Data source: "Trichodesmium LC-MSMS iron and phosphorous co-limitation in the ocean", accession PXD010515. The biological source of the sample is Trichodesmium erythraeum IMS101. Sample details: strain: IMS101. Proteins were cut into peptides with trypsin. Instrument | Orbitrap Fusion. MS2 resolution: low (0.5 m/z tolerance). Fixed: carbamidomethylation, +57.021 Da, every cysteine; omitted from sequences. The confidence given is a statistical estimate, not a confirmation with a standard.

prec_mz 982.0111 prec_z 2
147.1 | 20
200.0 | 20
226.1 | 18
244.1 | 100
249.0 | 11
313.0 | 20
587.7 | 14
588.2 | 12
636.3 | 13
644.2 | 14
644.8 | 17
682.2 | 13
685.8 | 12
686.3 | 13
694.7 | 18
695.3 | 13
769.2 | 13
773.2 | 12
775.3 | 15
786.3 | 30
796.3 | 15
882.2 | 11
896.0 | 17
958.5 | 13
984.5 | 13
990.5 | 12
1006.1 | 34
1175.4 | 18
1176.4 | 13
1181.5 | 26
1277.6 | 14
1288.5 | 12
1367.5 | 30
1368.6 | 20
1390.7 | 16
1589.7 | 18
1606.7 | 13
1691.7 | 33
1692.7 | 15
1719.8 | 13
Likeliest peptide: QALYENDRDSITVTIPK - 0.90
PTMs: none
Chemical formula: C85H139N23O30
Intensity explained: 40%
Bonds covered: 6 of 16
Organism: Trichodesmium erythraeum
Stretches of unproven order: Q1-A2, Y4-R8, D9-T14
Assigned peaks: 147.1 (y1); 200.0 (b2); 226.1 (y2-H2O); 244.1 (y2); 313.0 (b3); 588.2 (b5-NH3); 990.5 (b8); 1175.4 (b10-NH3); 1176.4 (b10-NH3 isotope); 1277.6 (a11); 1288.5 (b11-NH3); 1589.7 (b14-NH3); 1606.7 (b14); 1719.8 (b15)